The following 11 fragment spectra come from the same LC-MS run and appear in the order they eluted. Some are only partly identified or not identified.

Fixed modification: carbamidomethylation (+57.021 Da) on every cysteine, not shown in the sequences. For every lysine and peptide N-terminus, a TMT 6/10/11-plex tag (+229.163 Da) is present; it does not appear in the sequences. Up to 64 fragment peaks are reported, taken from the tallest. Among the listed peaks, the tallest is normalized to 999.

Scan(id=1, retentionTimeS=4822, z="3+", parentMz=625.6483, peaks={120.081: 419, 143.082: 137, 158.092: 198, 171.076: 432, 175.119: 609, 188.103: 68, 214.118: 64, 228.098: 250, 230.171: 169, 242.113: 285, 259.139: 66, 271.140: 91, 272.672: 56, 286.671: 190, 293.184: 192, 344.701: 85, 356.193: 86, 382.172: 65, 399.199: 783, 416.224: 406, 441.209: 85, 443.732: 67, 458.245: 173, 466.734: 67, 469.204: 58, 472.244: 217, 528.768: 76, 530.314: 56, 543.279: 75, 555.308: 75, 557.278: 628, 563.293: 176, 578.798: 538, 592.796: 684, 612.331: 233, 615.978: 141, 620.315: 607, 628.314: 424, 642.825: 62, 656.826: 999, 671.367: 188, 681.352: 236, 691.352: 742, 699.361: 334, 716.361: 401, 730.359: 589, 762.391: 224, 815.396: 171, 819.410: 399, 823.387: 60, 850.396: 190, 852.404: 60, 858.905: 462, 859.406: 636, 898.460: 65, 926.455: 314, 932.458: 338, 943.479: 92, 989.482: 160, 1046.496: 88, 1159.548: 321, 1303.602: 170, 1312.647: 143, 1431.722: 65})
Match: GERGSP[Oxidation]GGP[Oxidation]GAAGFP[Oxidation]GAR
Match probability: 75%
Observed mass: 1873.923 Da
Fragment ions: 175.12 -> y1 | 416.22 -> y4 | 563.29 -> y5 | 620.32 -> y6 | 691.35 -> y7 | 762.39 -> y8 | 819.41 -> y9 | 932.46 -> y10 | 466.73 -> y10++ | 989.48 -> y11 | 1046.50 -> y12 | 1159.55 -> y13 | 1303.60 -> y15 | 286.67 -> b3++ | 443.73 -> b7++ | 943.48 -> b8 | 472.24 -> b8++ | 528.77 -> b9++ | 557.28 -> b10++ | 592.80 -> b11++ | 628.31 -> b12++ | 1312.65 -> b13 | 656.83 -> b13++ | 730.36 -> b14++ | 815.40 -> b16++ | 158.09 -> y1-NH3 | 399.20 -> y4-NH3 | 555.31 -> b3-NH3 | 612.33 -> b4-NH3 | 699.36 -> b5-NH3 | 926.46 -> b8-NH3 | 143.08 -> int AA | 171.08 -> int P[Oxidation]G | 228.10 -> int P[Oxidation]GG | 242.11 -> int P[Oxidation]GA | 469.20 -> int P[Oxidation]GGP[Oxidation]GA | 120.08 -> F immonium | 230.17 -> cleaved tag

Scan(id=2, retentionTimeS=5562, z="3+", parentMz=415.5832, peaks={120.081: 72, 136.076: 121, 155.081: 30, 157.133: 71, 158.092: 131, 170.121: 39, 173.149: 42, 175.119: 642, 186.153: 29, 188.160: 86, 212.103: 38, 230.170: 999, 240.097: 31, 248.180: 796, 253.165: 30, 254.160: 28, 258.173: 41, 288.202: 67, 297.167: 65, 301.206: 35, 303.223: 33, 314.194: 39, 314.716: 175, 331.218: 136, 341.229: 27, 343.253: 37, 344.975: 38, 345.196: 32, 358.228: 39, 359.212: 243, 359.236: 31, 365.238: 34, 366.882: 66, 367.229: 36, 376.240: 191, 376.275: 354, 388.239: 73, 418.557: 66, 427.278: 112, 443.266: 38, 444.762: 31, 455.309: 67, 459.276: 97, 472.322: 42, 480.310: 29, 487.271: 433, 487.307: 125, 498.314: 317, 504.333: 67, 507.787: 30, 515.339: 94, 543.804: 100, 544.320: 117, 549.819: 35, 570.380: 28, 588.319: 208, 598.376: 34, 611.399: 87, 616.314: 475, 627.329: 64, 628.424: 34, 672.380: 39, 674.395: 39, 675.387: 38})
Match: EQEIALRR as its M+1 isotope
Match probability: 99%
Monoisotopic mass: 1242.7247 Da
Intensity explained: 55%
Taxon: Homo sapiens
Observed mass: 1243.728 Da (M+1 peak)
Fragment ions: 175.12 -> y1 | 331.22 -> y2 | 515.34 -> y4 | 258.17 -> y4++ | 628.42 -> y5 | 314.72 -> y5++ | 443.27 -> y7++ | 359.21 -> b1 | 487.27 -> b2 | 616.31 -> b3 | 158.09 -> y1-NH3 | 314.19 -> y2-NH3 | 427.28 -> y3-NH3 | 498.31 -> y4-NH3 | 611.40 -> y5-NH3 | 459.28 -> a2 | 588.32 -> a3 | 341.23 -> int ALR | 230.17 -> cleaved tag

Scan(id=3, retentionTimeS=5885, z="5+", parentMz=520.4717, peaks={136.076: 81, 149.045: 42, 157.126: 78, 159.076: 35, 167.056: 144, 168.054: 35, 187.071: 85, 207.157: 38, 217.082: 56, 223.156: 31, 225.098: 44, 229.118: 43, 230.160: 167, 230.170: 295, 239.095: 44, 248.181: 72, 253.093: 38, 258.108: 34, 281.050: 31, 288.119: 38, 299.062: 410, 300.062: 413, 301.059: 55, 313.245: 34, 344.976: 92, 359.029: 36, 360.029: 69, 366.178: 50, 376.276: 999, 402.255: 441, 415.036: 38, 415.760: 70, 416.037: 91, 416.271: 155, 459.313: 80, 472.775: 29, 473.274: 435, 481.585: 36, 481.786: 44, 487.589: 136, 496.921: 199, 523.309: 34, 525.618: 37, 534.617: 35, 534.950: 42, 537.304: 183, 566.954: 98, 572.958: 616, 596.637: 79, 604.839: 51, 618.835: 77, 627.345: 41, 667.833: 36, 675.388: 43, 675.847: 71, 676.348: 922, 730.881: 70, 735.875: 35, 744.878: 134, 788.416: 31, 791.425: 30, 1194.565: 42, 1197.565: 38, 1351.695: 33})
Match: NKEDQYDHLDAADM[Oxidation]TK as its M+1 isotope
Match probability: 90%
Monoisotopic mass: 2596.3048 Da
Intensity explained: 60%
Taxon: Homo sapiens
Observed mass: 2597.322 Da (M+1 peak)
Fragment ions: 376.28 -> y1 | 415.76 -> b3++ | 473.27 -> b4++ | 537.30 -> b5++ | 618.84 -> b6++ | 1351.70 -> b7 | 676.35 -> b7++ | 744.88 -> b8++ | 496.92 -> b8+++ | 534.62 -> b9+++ | 572.96 -> b10+++ | 596.64 -> b11+++ | 459.31 -> y2-H2O | 230.16 -> y2-H2O++ | 675.39 -> y4-CH4SO | 667.83 -> b7-NH3++ | 735.88 -> b8-H2O++ | 159.08 -> int DA-CO | 187.07 -> int DA | 225.10 -> int DH-CO | 229.12 -> int LD | 253.09 -> int DH | 258.11 -> int DAA | 366.18 -> int DHL | 136.08 -> Y immonium | 230.17 -> cleaved tag | 534.95 -> b9+++ M+1

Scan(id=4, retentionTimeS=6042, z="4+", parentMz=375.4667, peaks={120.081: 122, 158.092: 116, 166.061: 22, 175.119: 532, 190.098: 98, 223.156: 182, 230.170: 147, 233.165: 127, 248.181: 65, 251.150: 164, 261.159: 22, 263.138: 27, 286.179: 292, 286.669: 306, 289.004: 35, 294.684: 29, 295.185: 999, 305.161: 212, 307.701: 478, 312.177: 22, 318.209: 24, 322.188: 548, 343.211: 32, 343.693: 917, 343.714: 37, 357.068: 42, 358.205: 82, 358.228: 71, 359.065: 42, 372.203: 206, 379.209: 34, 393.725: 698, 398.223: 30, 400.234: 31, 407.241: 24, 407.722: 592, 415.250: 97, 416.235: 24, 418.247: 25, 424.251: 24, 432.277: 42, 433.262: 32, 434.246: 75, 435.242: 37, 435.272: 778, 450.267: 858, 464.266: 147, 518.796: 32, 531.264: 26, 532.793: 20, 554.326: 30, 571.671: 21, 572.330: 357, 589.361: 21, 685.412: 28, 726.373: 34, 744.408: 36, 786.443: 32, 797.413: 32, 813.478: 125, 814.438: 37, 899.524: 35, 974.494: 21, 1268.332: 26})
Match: QGRN[Deamidated]GAIHIFR
Match probability: 90%
Monoisotopic mass: 1497.8367 Da
Error: +0.6 ppm
Intensity explained: 61%
Taxon: Homo sapiens
Observed mass: 1497.838 Da
Fragment ions: 175.12 -> y1 | 322.19 -> y2 | 435.27 -> y3 | 572.33 -> y4 | 286.67 -> y4++ | 685.41 -> y5 | 343.21 -> y5++ | 813.48 -> y7 | 407.24 -> y7++ | 358.23 -> b1 | 415.25 -> b2 | 286.18 -> b3++ | 343.69 -> b4++ | 372.20 -> b5++ | 814.44 -> b6 | 407.72 -> b6++ | 464.27 -> b7++ | 532.79 -> b8++ | 158.09 -> y1-NH3 | 305.16 -> y2-NH3 | 418.25 -> y3-NH3 | 398.22 -> b2-NH3 | 554.33 -> b3-NH3 | 726.37 -> b5-NH3 | 797.41 -> b6-NH3 | 786.44 -> a6 | 223.16 -> int IH-CO | 233.17 -> int IF-CO | 251.15 -> int IH | 261.16 -> int IF | 379.21 -> int GAIH | 120.08 -> F immonium | 230.17 -> cleaved tag

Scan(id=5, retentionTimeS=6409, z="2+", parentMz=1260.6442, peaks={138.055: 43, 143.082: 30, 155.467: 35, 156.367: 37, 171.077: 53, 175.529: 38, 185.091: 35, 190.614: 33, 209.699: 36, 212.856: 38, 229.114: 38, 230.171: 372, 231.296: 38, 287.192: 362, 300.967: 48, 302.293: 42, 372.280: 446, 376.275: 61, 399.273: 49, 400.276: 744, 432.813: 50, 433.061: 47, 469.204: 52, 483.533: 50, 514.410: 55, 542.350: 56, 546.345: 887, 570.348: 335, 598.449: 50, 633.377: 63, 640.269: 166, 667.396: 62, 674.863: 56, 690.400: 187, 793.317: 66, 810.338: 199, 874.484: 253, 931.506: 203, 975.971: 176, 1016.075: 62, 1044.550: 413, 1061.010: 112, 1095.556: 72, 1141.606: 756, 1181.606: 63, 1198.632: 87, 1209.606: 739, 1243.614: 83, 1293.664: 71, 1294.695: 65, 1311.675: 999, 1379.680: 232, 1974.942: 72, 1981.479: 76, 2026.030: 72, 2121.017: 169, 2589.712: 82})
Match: GLP[Oxidation]GPP[Oxidation]GSNGNP[Oxidation]GPP[Oxidation]GPSGSP[Oxidation]GK
Match probability: 75%
Observed mass: 2519.274 Da
Fragment ions: 376.28 -> y1 | 546.35 -> y3 | 633.38 -> y4 | 690.40 -> y5 | 874.48 -> y7 | 931.51 -> y8 | 1044.55 -> y9 | 1141.61 -> y10 | 1198.63 -> y11 | 1311.68 -> y12 | 975.97 -> y19++ | 2121.02 -> y21 | 1061.01 -> y21++ | 287.19 -> b1 | 400.28 -> b2 | 570.35 -> b4 | 667.40 -> b5 | 1095.56 -> b10 | 1209.61 -> b11 | 1379.68 -> b13 | 1974.94 -> b20 | 1181.61 -> y11-NH3 | 1293.66 -> y12-H2O | 372.28 -> a2 | 542.35 -> a4 | 143.08 -> int P[Oxidation]G-CO | 171.08 -> int P[Oxidation]G | 185.09 -> int PS | 469.20 -> int PP[Oxidation]GSN | 230.17 -> cleaved tag

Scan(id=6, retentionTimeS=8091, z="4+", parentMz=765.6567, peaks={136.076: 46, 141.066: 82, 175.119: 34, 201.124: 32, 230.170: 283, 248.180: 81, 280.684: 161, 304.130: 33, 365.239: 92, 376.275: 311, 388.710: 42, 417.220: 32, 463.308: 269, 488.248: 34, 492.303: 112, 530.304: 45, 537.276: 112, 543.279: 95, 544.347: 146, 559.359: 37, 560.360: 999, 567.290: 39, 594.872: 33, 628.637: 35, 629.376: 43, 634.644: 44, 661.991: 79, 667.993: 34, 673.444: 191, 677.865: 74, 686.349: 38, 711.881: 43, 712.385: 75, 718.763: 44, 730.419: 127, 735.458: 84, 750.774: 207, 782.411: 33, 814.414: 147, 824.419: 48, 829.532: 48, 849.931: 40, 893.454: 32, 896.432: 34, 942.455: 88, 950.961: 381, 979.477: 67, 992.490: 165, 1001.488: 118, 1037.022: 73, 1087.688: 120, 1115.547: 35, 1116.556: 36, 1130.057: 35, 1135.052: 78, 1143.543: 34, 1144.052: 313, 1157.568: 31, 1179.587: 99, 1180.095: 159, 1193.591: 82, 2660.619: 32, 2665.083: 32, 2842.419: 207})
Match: RREEGPAETVGSEASDTVEGVLPSK as its M+1 isotope
Match probability: 99%
Monoisotopic mass: 3057.5984 Da
Intensity explained: 58%
Taxon: Homo sapiens
Observed mass: 3058.598 Da (M+1 peak)
Fragment ions: 376.28 -> y1 | 463.31 -> y2 | 560.36 -> y3 | 280.68 -> y3++ | 673.44 -> y4 | 829.53 -> y6 | 677.87 -> b10++ | 814.41 -> b13++ | 543.28 -> b13+++ | 849.93 -> b14++ | 893.45 -> b15++ | 950.96 -> b16++ | 1001.49 -> b17++ | 667.99 -> b17+++ | 1115.55 -> b19++ | 1144.05 -> b20++ | 1193.59 -> b21++ | 942.46 -> b16-NH3++ | 992.49 -> b17-H2O++ | 1135.05 -> b20-H2O++ | 201.12 -> int TV | 230.17 -> cleaved tag

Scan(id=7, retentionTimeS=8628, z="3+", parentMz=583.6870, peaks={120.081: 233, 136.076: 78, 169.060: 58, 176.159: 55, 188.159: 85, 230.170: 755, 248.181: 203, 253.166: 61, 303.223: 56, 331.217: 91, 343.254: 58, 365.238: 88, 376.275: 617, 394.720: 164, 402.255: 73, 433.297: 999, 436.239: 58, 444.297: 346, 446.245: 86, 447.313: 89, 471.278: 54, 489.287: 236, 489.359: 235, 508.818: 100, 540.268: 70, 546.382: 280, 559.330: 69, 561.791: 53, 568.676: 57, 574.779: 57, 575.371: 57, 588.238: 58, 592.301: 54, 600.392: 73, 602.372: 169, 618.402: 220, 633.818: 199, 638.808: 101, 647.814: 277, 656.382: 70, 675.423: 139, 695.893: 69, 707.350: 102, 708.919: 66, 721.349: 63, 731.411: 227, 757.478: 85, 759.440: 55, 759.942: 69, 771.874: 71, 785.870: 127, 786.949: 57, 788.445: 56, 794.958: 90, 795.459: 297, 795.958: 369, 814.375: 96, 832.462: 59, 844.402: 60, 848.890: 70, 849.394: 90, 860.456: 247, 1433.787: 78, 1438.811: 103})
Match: TASLEELRELK as its M+2 isotope
Match probability: 99%
Monoisotopic mass: 1746.0293 Da
Intensity explained: 39%
Taxon: Homo sapiens
Observed mass: 1748.039 Da (M+2 peak)
Fragment ions: 376.28 -> y1 | 489.36 -> y2 | 618.40 -> y3 | 444.30 -> y5++ | 508.82 -> y6++ | 708.92 -> y10++ | 331.22 -> b1 | 402.26 -> b2 | 489.29 -> b3 | 602.37 -> b4 | 731.41 -> b5 | 860.46 -> b6 | 600.39 -> y3-H2O | 757.48 -> y4-NH3 | 471.28 -> b3-H2O | 303.22 -> a1 | 832.46 -> a6 | 230.17 -> cleaved tag

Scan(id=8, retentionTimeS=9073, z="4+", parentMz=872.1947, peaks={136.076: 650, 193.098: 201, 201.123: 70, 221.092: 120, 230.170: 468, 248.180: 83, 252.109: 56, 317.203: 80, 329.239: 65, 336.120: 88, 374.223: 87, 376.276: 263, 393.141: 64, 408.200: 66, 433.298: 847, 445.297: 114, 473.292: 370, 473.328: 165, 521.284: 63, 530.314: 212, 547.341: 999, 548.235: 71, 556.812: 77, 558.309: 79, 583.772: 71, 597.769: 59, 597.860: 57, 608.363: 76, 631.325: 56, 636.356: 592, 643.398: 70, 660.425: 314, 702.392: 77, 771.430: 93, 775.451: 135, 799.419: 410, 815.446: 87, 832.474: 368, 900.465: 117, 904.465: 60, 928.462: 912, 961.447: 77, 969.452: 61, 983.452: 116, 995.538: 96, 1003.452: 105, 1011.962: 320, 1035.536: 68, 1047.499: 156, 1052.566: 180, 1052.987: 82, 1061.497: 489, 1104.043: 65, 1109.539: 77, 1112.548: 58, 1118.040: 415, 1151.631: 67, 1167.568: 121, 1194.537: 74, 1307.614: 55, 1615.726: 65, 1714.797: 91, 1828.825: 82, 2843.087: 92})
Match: SGVYYEPSCTQNVNHGVLVVGYGDLNGK as its M+1 isotope
Match probability: 99%
Monoisotopic mass: 3483.7498 Da
Intensity explained: 86%
Taxon: Homo sapiens
Observed mass: 3484.750 Da (M+1 peak)
Fragment ions: 376.28 -> y1 | 433.30 -> y2 | 547.34 -> y3 | 660.43 -> y4 | 775.45 -> y5 | 832.47 -> y6 | 995.54 -> y7 | 1052.57 -> y8 | 1151.63 -> y9 | 317.20 -> b1 | 374.22 -> b2 | 473.29 -> b3 | 636.36 -> b4 | 799.42 -> b5 | 928.46 -> b6 | 1112.55 -> b8 | 1615.73 -> b12 | 1714.80 -> b13 | 1828.83 -> b14 | 983.45 -> b15++ | 1011.96 -> b16++ | 1061.50 -> b17++ | 1118.04 -> b18++ | 1167.57 -> b19++ | 530.31 -> y3-NH3 | 643.40 -> y4-NH3 | 815.45 -> y6-NH3 | 1035.54 -> y8-NH3 | 1003.45 -> b16-NH3++ | 1052.99 -> b17-NH3++ | 445.30 -> a3 | 608.36 -> a4 | 771.43 -> a5 | 900.47 -> a6 | 193.10 -> int GY-CO | 221.09 -> int GY | 252.11 -> int NH | 336.12 -> int YGD | 393.14 -> int GYGD | 408.20 -> int VNHG | 136.08 -> Y immonium | 230.17 -> cleaved tag

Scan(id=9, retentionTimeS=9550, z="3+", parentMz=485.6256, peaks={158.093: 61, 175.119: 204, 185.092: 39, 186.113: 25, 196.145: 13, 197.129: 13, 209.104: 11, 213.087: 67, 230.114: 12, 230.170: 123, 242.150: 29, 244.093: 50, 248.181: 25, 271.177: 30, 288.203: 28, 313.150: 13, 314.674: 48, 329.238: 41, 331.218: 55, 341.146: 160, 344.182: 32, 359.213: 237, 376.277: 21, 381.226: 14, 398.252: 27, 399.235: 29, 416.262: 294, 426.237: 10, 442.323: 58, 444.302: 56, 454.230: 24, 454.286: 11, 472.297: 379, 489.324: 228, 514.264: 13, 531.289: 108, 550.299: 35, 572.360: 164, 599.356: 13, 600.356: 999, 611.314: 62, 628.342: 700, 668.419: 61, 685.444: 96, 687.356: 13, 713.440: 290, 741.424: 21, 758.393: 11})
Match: ELQLIPDQLR as its M+1 isotope
Match probability: 99%
Monoisotopic mass: 1452.8503 Da
Intensity explained: 87%
Taxon: Homo sapiens
Observed mass: 1453.855 Da (M+1 peak)
Fragment ions: 175.12 -> y1 | 288.20 -> y2 | 416.26 -> y3 | 531.29 -> y4 | 628.34 -> y5 | 314.67 -> y5++ | 741.42 -> y6 | 359.21 -> b1 | 472.30 -> b2 | 600.36 -> b3 | 713.44 -> b4 | 158.09 -> y1-NH3 | 271.18 -> y2-NH3 | 398.25 -> y3-H2O | 399.24 -> y3-NH3 | 514.26 -> y4-NH3 | 611.31 -> y5-NH3 | 454.29 -> b2-H2O | 331.22 -> a1 | 444.30 -> a2 | 572.36 -> a3 | 685.44 -> a4 | 185.09 -> int PD-CO | 213.09 -> int PD | 242.15 -> int LQ | 244.09 -> int DQ | 341.15 -> int PDQ | 454.23 -> int IPDQ | 230.17 -> cleaved tag

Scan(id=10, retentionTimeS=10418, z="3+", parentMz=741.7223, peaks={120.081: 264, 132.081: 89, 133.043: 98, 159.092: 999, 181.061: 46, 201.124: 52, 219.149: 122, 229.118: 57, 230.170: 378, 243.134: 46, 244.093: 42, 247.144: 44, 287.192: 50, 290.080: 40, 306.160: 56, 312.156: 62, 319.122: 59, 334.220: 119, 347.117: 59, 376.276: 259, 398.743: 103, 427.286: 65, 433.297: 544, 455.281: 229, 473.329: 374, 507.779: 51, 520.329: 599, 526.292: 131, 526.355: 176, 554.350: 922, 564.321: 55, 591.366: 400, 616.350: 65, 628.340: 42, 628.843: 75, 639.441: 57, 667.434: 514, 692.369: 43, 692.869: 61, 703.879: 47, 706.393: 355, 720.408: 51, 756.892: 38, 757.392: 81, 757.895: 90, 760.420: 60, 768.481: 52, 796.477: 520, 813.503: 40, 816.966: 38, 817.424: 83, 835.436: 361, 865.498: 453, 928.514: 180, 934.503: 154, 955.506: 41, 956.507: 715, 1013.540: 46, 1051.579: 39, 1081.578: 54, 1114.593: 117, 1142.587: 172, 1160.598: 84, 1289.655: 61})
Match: GPAVIECWFVEDASGK
Match probability: 99%
Monoisotopic mass: 2222.1447 Da
Error: +0.2 ppm
Intensity explained: 78%
Taxon: Homo sapiens
Observed mass: 2222.145 Da
Cleavage: one end was not made by the enzyme
Fragment ions: 376.28 -> y1 | 433.30 -> y2 | 520.33 -> y3 | 591.37 -> y4 | 706.39 -> y5 | 835.44 -> y6 | 934.50 -> y7 | 1081.58 -> y8 | 287.19 -> b1 | 455.28 -> b3 | 554.35 -> b4 | 667.43 -> b5 | 796.48 -> b6 | 956.51 -> b7 | 1142.59 -> b8 | 1289.66 -> b9 | 817.42 -> y6-H2O | 427.29 -> a3 | 526.36 -> a4 | 639.44 -> a5 | 768.48 -> a6 | 928.51 -> a7 | 1114.59 -> a8 | 201.12 -> int VE-CO | 219.15 -> int FV-CO | 229.12 -> int VE | 243.13 -> int IE | 247.14 -> int FV | 290.08 -> int EC | 319.12 -> int CW-CO | 347.12 -> int CW | 120.08 -> F immonium | 133.04 -> C(cam) immonium | 159.09 -> W immonium | 230.17 -> cleaved tag

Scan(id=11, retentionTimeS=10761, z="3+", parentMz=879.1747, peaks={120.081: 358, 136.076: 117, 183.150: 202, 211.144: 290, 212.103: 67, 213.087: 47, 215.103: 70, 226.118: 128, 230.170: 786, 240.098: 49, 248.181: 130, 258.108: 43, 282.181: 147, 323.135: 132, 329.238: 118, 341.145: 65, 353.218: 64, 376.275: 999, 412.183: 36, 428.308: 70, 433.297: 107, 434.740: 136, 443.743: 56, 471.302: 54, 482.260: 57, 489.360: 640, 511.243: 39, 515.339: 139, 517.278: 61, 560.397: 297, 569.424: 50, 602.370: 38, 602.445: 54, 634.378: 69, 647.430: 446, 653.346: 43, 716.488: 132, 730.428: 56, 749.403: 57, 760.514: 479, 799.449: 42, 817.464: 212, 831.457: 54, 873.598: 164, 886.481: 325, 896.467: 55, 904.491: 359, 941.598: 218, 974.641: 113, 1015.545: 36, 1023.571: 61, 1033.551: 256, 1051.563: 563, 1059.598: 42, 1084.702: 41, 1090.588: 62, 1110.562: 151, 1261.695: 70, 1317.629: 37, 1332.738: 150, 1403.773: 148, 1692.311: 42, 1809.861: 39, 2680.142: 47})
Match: VVSSQSSFPLAAEQTIISALK as its M+1 isotope
Match probability: 99%
Monoisotopic mass: 2633.5046 Da
Intensity explained: 76%
Taxon: Homo sapiens
Observed mass: 2634.502 Da (M+1 peak)
Fragment ions: 376.28 -> y1 | 489.36 -> y2 | 560.40 -> y3 | 647.43 -> y4 | 760.51 -> y5 | 873.60 -> y6 | 974.64 -> y7 | 329.24 -> b1 | 428.31 -> b2 | 515.34 -> b3 | 602.37 -> b4 | 730.43 -> b5 | 817.46 -> b6 | 904.49 -> b7 | 1051.56 -> b8 | 1261.70 -> b10 | 1332.74 -> b11 | 1403.77 -> b12 | 1084.70 -> y8-H2O | 799.45 -> b6-H2O | 886.48 -> b7-H2O | 1033.55 -> b8-H2O | 1023.57 -> a8 | 183.15 -> int PL-CO | 211.14 -> int PL | 240.10 -> int EQ-H2O | 258.11 -> int EQ | 282.18 -> int PLA | 353.22 -> int PLAA | 482.26 -> int PLAAE | 120.08 -> F immonium | 230.17 -> cleaved tag

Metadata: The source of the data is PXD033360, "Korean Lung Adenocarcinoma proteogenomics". Derived from Homo sapiens. Experimental condition: material: lung tissue; clinical group: never-smoker lung adenocarcinoma without EGFR or ALK alteration; extract: tryptic peptides, high-pH reversed-phase fraction, global proteome; fraction: 18. Proteins were proteolysed with trypsin. Fragmentation by HCD; spectra measured on Q Exactive.